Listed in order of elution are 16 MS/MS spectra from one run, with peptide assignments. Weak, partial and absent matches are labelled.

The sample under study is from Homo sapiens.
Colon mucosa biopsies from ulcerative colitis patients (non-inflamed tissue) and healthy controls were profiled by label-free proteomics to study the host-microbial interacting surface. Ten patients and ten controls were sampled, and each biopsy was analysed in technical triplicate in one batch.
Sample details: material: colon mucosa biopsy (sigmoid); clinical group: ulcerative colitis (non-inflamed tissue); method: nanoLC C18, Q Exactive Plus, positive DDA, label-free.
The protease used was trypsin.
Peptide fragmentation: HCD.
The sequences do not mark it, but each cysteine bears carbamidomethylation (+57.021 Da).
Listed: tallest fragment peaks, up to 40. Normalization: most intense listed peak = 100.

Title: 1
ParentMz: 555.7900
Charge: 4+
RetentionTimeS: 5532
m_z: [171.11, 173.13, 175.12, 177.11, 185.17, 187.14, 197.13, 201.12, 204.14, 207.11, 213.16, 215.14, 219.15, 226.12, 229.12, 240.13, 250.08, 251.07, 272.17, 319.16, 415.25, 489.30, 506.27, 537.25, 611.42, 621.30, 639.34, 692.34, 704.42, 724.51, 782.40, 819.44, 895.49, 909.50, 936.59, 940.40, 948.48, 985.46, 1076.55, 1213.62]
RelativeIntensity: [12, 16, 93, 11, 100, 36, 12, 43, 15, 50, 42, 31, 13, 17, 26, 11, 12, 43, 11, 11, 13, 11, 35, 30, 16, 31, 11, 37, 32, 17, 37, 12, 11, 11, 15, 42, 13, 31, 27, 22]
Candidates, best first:
* IVFSGNLFQHQEDSKKWR via the M+1 peak (fairly high)
Formula: C101H151N29O28 | Intensity explained: 37% | Bonds covered: 8 of 17 | Measured neutral mass: 2219.131 Da (M+1 peak)
Explained peaks: 175.12 = y1, 489.30 = y3, 704.42 = y5, 819.44 = y6, 948.48 = y7, 1076.55 = y8, 1213.62 = y9, 213.16 = b2, 692.34 = b12-NH3 2+, 185.17 = a2

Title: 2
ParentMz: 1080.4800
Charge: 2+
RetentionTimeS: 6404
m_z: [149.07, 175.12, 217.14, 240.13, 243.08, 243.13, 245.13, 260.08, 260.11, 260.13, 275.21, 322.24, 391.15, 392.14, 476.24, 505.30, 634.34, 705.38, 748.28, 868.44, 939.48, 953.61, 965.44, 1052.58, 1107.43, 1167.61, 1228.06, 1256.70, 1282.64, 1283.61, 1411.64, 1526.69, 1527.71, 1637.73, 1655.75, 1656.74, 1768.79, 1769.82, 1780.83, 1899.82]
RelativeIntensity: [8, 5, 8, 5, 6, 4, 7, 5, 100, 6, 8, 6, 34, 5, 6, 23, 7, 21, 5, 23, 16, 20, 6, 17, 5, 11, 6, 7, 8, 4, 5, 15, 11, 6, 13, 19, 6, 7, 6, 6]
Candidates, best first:
* MQMLEDEDDLAYAETEKK via the M+1 peak (fairly high)
Formula: C90H143N21O36S2 | Intensity explained: 71% | Bonds covered: 14 of 17 | Measured neutral mass: 2158.945 Da (M+1 peak)
Explained peaks: 275.21 = y2, 505.30 = y4, 634.34 = y5, 705.38 = y6, 868.44 = y7, 939.48 = y8, 1052.58 = y9, 1167.61 = y10, 1282.64 = y11, 1411.64 = y12, 1526.69 = y13, 1655.75 = y14, 1768.79 = y15, 1899.82 = y16, 260.11 = b2, 391.15 = b3, 1637.73 = y14-H2O, 243.08 = b2-NH3, 217.14 = internal ML-CO, 243.13 = internal LE, 245.13 = internal ML

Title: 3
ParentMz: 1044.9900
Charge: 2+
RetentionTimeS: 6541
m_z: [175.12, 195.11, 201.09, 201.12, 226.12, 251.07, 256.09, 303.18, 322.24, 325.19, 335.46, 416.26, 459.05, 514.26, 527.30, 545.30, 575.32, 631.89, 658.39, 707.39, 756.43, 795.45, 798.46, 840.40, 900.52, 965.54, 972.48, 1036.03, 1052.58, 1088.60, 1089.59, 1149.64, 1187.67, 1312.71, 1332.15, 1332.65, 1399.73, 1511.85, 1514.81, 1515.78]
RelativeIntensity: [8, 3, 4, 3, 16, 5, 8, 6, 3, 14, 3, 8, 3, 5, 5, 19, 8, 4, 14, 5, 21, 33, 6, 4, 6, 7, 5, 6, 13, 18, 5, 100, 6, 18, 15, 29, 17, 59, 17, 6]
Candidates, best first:
* DSAEGNDSYPSGIHLELQR via the M+1 peak (fairly high)
Formula: C87H134N26O34 | Intensity explained: 49% | Bonds covered: 11 of 18 | Measured neutral mass: 2087.965 Da (M+1 peak)
Explained peaks: 175.12 = y1, 303.18 = y2, 416.26 = y3, 545.30 = y4, 658.39 = y5, 795.45 = y6, 965.54 = y8, 1052.58 = y9, 1149.64 = y10, 575.32 = y10 2+, 1312.71 = y11, 1399.73 = y12, 256.09 = b3-H2O, 201.09 = internal AE

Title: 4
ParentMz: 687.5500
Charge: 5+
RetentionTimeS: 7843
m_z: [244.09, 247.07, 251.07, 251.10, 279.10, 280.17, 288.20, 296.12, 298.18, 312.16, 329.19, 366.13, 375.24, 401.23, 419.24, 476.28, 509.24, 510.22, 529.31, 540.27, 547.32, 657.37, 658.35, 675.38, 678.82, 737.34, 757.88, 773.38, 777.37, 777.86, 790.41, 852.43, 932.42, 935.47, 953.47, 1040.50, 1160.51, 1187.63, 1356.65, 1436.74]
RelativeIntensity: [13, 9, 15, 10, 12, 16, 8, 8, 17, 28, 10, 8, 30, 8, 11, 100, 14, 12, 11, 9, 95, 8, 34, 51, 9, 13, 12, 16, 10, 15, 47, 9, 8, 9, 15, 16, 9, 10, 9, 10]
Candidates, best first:
* QSPVDIDTHTAKYDPSLKPLSVSYDQATSLR via the M+1 peak (medium)
* Q[+0.9840]SPVDIDTHTAKYDPSLKPLSVSYDQATSLR (very low)
The extra dalton could be deamidation or an isotope peak.
Measured neutral mass: 3432.714 Da (M+1 peak)
Explained peaks under the best match: 288.20 = y2, 375.24 = y3, 476.28 = y4, 547.32 = y5, 675.38 = y6, 790.41 = y7, 953.47 = y8, 1040.50 = y9, 1436.74 = y13, 529.31 = y5-H2O, 657.37 = y6-H2O, 658.35 = y6-NH3, 329.19 = y6-H2O 2+, 773.38 = y7-NH3, 935.47 = y8-H2O, 296.12 = b3-NH3, 509.24 = b5-H2O, 510.22 = b5-NH3, 737.34 = b7-H2O, 777.37 = b14-H2O 2+, 777.86 = b14-NH3 2+, 244.09 = internal DQ, 251.10 = internal SY, 279.10 = internal YD, 280.17 = internal PSL-H2O, 298.18 = internal PSL, 312.16 = internal PVD, 366.13 = internal SYD

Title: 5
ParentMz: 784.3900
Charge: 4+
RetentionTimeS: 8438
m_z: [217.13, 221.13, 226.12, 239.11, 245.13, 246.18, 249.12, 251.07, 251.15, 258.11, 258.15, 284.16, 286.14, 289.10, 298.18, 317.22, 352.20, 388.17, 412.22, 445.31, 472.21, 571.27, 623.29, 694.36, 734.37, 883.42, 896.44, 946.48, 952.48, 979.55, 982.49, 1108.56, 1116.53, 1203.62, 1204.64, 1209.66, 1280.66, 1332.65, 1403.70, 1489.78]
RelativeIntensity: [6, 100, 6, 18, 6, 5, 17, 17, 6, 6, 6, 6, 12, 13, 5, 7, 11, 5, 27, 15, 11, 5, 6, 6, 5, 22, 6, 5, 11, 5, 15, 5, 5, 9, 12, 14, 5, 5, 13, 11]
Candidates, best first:
* TFPTVNPSTGEVICQVAEGDKEDVDKAVK via the M+1 peak (medium)
* TFPTVN[+0.9840]PSTGEVICQVAEGDKEDVDKAVK (very low)
The extra dalton could be deamidation or an isotope peak.
Measured neutral mass: 3133.531 Da (M+1 peak)
Explained peaks under the best match: 246.18 = y2, 317.22 = y3, 445.31 = y4, 1203.62 = y11, 1332.65 = y12, 1403.70 = y13, 952.48 = y17 2+, 896.44 = y25 3+, 249.12 = b2, 221.13 = a2, 217.13 = internal FP-CO, 245.13 = internal FP, 258.11 = internal AEG, 258.15 = internal KE, 286.14 = internal PST, 289.10 = internal CQ, 298.18 = internal PTV, 388.17 = internal CQV, 412.22 = internal PTVN, 472.21 = internal PSTGE, 571.27 = internal PSTGEV

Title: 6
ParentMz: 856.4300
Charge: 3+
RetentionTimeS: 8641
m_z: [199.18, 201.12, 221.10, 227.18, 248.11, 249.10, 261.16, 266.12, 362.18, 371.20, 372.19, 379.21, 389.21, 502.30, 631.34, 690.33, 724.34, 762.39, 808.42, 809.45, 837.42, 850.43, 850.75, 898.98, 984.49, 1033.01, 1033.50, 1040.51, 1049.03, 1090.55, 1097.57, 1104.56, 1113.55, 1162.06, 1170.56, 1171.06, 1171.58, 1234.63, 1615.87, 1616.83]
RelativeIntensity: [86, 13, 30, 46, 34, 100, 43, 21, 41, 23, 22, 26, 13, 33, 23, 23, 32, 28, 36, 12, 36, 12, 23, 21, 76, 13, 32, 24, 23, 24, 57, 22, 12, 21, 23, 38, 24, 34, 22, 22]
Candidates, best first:
* LLDQ[+0.9840]GEDLRHGLETQVMELQNK (medium)
* LLDQGEDLRHGLETQ[+0.9840]VMELQNK (very low)
Positional isomers that this scan does not fully resolve.
Measured neutral mass: 2566.268 Da
Explained peaks under the best match: 261.16 = y2, 389.21 = y3, 502.30 = y4, 631.34 = y5, 762.39 = y6, 1090.55 = y9, 1049.03 = y18 2+, 1113.55 = y19 2+, 1171.06 = y20 2+, 227.18 = b2, 1033.50 = b18 2+, 371.20 = y3-H2O, 372.19 = y3-NH3, 1040.51 = y18-NH3 2+, 1104.56 = y19-H2O 2+, 1162.06 = y20-H2O 2+, 199.18 = a2, 850.43 = p-H2O 3+, 850.75 = p-NH3 3+

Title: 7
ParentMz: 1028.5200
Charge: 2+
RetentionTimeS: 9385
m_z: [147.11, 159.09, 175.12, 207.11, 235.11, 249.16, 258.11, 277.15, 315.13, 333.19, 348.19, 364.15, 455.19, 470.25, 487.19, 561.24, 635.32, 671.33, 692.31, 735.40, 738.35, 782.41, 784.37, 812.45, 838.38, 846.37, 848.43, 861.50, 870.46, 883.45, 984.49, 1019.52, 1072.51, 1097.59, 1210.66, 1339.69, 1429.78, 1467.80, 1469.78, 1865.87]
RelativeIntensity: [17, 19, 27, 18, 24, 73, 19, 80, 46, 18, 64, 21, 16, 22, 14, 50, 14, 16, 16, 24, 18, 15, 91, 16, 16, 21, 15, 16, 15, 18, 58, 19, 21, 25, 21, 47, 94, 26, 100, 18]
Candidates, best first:
* AMDDGVKELLTVGQEHWK (fairly high)
Formula: C90H142N24O29S | Intensity explained: 37% | Bonds covered: 11 of 17 | Measured neutral mass: 2055.025 Da
Explained peaks: 147.11 = y1, 333.19 = y2, 470.25 = y3, 784.37 = y6, 883.45 = y7, 984.49 = y8, 1097.59 = y9, 1210.66 = y10, 1339.69 = y11, 1467.80 = y12, 812.45 = y14 2+, 846.37 = b8, 1019.52 = p-H2O 2+, 315.13 = internal GQE, 159.09 = imm(W)

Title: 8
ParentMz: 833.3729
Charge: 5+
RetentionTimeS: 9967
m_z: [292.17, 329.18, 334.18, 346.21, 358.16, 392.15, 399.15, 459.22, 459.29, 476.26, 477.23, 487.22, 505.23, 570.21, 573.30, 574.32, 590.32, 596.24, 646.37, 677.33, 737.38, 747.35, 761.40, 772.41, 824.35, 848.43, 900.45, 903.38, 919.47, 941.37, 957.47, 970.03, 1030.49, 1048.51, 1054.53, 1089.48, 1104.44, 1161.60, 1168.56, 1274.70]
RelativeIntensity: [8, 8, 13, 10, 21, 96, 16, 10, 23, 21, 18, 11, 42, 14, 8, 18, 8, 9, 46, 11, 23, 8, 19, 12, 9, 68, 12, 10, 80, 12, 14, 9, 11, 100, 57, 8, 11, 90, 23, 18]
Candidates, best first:
* AVYPEGDGNWANYNTFGSAEAATSDDYKNPGYYDIQAK (fairly high)
Formula: C185H256N46O65 | Intensity explained: 26% | Bonds covered: 11 of 37 | Measured neutral mass: 4161.828 Da
Explained peaks: 346.21 = y3, 459.29 = y4, 574.32 = y5, 737.38 = y6, 900.45 = y7, 957.47 = y8, 1054.53 = y9, 1168.56 = y10, 334.18 = b3, 903.38 = b9, 1089.48 = b10, 329.18 = y3-NH3, 399.15 = internal PEGD, 570.21 = internal PEGDGN, 596.24 = internal PGYYD

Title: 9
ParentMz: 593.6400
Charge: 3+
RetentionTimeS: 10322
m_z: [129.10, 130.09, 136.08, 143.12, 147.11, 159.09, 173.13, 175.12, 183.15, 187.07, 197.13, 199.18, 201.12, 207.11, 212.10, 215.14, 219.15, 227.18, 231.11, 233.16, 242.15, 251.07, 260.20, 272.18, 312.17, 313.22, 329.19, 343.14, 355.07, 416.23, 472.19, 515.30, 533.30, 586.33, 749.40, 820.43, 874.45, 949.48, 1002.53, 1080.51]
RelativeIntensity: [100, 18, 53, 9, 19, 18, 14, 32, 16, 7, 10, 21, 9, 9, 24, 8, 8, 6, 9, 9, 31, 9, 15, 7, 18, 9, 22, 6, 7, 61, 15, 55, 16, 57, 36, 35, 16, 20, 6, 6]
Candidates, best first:
* AGLVFPNMEAYAVSPGR (fairly high)
Formula: C80H123N21O23S | Intensity explained: 56% | Bonds covered: 10 of 16 | Measured neutral mass: 1777.898 Da
Explained peaks: 175.12 = y1, 329.19 = y3, 416.23 = y4, 515.30 = y5, 586.33 = y6, 749.40 = y7, 820.43 = y8, 949.48 = y9, 1080.51 = y10, 242.15 = b3, 312.17 = y3-NH3, 212.10 = internal PN, 343.14 = internal PNM, 472.19 = internal PNME, 136.08 = imm(Y)

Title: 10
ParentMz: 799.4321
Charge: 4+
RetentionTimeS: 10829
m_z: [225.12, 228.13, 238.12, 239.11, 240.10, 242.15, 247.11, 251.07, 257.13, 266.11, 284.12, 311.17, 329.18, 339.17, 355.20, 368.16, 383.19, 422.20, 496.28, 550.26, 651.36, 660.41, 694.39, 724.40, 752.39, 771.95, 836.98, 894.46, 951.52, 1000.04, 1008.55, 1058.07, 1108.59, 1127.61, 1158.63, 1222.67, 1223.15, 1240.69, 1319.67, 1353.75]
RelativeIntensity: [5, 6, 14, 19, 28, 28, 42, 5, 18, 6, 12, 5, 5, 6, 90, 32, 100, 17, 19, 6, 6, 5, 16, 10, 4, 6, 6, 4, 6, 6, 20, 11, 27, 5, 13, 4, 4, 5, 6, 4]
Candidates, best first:
* [-17.0265]-QTAVLQQQVTVNTEELKGTEVQLTELRR (fairly high)
Formula: C136H232N40O48 | Intensity explained: 51% | Bonds covered: 10 of 27 | Measured neutral mass: 3193.699 Da
Explained peaks: 651.36 = y11 2+, 771.95 = y13 2+, 951.52 = y16 2+, 1008.55 = y17 2+, 1058.07 = y18 2+, 1108.59 = y19 2+, 284.12 = b3, 383.19 = b4, 496.28 = b5, 752.39 = b7, 329.18 = y5-NH3 2+, 266.11 = b3-H2O, 355.20 = a4, 724.40 = a7

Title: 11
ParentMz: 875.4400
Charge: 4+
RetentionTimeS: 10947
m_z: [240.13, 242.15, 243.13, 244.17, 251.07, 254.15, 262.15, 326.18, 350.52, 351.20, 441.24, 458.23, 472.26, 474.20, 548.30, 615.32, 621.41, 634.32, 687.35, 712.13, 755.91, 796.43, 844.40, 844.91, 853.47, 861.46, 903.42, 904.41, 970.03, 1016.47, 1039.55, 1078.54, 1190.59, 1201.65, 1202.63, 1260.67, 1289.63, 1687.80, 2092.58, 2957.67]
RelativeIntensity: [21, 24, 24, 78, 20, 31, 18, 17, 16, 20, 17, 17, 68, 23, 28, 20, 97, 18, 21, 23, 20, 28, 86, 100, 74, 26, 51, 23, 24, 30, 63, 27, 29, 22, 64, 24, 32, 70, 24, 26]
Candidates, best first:
* LQQGLAANPSGYGPLTELPDWSYADGRPAPPMK via the M+1 peak (low)
Measured neutral mass: 3497.731 Da (M+1 peak)
Explained peaks: 472.26 = y4, 853.47 = y8, 1289.63 = y12, 1687.80 = y15, 844.40 = y15 2+, 242.15 = b2, 796.43 = b8, 441.24 = internal PLTE, 844.91 = y15 2+ 13C

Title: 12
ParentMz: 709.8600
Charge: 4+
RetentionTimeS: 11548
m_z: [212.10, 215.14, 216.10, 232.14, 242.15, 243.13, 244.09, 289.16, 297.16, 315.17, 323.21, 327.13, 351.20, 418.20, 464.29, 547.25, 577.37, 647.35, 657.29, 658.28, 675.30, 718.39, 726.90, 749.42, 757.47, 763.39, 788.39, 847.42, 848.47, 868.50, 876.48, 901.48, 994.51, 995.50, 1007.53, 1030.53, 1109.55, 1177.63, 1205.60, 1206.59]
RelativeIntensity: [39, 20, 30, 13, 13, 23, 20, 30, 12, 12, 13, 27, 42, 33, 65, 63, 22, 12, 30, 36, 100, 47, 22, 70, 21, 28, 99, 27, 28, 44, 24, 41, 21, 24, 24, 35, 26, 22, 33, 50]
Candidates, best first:
* LTKDFSALESQLQDTQELLQEENR via the M+1 peak (fairly high)
Formula: C120H195N33O46 | Intensity explained: 47% | Bonds covered: 10 of 23 | Measured neutral mass: 2835.411 Da (M+1 peak)
Explained peaks: 289.16 = y2, 418.20 = y3, 547.25 = y4, 675.30 = y5, 788.39 = y6, 901.48 = y7, 1030.53 = y8, 215.14 = b2, 763.39 = b7, 876.48 = b8, 657.29 = y5-H2O, 658.28 = y5-NH3, 216.10 = internal SQ, 242.15 = internal QL, 243.13 = internal LE, 244.09 = internal QD

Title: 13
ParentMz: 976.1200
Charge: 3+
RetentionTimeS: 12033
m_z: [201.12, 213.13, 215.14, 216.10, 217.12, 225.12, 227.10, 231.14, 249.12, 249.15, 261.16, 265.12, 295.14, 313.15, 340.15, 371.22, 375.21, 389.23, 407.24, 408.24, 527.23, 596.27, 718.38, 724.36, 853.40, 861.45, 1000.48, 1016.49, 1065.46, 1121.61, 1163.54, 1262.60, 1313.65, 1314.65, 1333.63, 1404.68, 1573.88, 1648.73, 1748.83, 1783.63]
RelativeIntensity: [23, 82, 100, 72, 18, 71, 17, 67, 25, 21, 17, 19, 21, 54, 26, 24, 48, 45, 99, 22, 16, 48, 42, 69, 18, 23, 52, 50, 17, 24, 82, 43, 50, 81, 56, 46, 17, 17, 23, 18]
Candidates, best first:
* ELDPTNMTYITN[+0.9840]QAAVYFEKGDYNK (low)
* ELDPTNMTYITNQ[+0.9840]AAVYFEKGDYNK (very low)
* ELDPTN[+0.9840]MTYITNQAAVYFEKGDYNK (very low)
Positional isomers that this scan does not fully resolve.
Measured neutral mass: 2925.338 Da
Explained peaks under the best match: 261.16 = y2, 596.27 = y5, 724.36 = y6, 853.40 = y7, 1000.48 = y8, 1163.54 = y9, 1262.60 = y10, 1333.63 = y11, 1404.68 = y12, 1748.83 = y15, 1065.46 = b9, 225.12 = b2-H2O, 340.15 = b3-H2O, 215.14 = a2, 216.10 = internal TN, 265.12 = internal TY, 295.14 = internal PTN-H2O, 313.15 = internal PTN

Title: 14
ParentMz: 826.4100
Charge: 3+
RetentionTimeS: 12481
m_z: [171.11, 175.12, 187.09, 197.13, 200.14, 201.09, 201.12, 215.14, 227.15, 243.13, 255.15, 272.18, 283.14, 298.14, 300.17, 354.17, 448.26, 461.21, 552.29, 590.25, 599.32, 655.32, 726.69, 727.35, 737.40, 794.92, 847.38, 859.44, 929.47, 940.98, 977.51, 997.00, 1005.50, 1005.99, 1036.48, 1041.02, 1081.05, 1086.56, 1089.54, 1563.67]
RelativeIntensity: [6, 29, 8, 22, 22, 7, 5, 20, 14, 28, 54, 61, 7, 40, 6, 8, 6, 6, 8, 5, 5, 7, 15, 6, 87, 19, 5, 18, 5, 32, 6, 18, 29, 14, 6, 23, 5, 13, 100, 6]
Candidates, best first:
* WLPAEYEDGLSLPFGWTPSRR (fairly high)
Formula: C116H165N29O32 | Intensity explained: 66% | Bonds covered: 9 of 20 | Measured neutral mass: 2476.208 Da
Explained peaks: 175.12 = y1, 859.44 = y7, 552.29 = y9 2+, 737.40 = y13 2+, 794.92 = y14 2+, 940.98 = y16 2+, 1005.50 = y17 2+, 1041.02 = y18 2+, 1089.54 = y19 2+, 726.69 = y19 3+, 300.17 = b2, 599.32 = y5-NH3, 1086.56 = y9-NH3, 272.18 = a2, 171.11 = internal GL, 201.09 = internal AE, 201.12 = internal LS, 298.14 = internal PAE, 461.21 = internal PAEY, 590.25 = internal PAEYE

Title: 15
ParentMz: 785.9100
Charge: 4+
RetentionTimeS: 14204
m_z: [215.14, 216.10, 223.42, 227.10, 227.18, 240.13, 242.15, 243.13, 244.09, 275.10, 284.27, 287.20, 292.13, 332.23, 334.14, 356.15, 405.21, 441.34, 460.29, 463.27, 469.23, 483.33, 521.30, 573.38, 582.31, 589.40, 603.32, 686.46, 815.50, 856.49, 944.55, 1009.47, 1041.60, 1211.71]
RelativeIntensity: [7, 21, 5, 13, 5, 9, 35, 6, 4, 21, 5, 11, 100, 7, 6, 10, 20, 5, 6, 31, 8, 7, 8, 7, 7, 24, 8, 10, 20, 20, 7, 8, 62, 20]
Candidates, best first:
* YQLQSQENFEAFMKAIGLPEELIQKGK via the M+1 peak (fairly high)
Formula: C142H223N35O43S | Intensity explained: 75% | Bonds covered: 10 of 26 | Measured neutral mass: 3139.611 Da (M+1 peak)
Explained peaks: 332.23 = y3, 460.29 = y4, 573.38 = y5, 686.46 = y6, 815.50 = y7, 944.55 = y8, 1041.60 = y9, 521.30 = y9 2+, 1211.71 = y11, 292.13 = b2, 405.21 = b3, 275.10 = b2-NH3, 215.14 = internal EL-CO, 216.10 = internal QS, 227.10 = internal PE, 227.18 = internal LI, 242.15 = internal QL, 243.13 = internal EL, 244.09 = internal EN, 356.15 = internal PEE, 469.23 = internal LPEE, 483.33 = internal LIQK

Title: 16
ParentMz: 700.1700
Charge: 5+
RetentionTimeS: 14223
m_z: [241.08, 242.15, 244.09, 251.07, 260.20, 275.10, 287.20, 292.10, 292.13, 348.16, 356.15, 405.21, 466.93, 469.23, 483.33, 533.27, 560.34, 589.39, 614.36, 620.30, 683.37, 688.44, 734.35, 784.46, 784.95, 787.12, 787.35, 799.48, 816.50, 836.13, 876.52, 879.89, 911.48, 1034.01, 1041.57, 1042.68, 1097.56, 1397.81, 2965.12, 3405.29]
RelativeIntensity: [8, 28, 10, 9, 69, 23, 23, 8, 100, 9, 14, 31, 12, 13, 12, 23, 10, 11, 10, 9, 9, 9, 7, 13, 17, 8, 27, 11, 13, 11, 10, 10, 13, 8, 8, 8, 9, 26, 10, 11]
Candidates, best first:
* YQLQSQENFEAFMKAIGLPEELIQKGKDIK via the M+1 peak (medium)
Measured neutral mass: 3495.814 Da (M+1 peak)
Explained peaks: 260.20 = y2, 560.34 = y5, 688.44 = y6, 816.50 = y7, 1397.81 = y12, 784.46 = y14 2+, 876.52 = y16 2+, 292.13 = b2, 405.21 = b3, 533.27 = b4, 620.30 = b5, 799.48 = y7-NH3, 275.10 = b2-NH3, 242.15 = internal QL, 244.09 = internal EN, 348.16 = internal FEA, 356.15 = internal PEE, 469.23 = internal LPEE, 483.33 = internal LIQK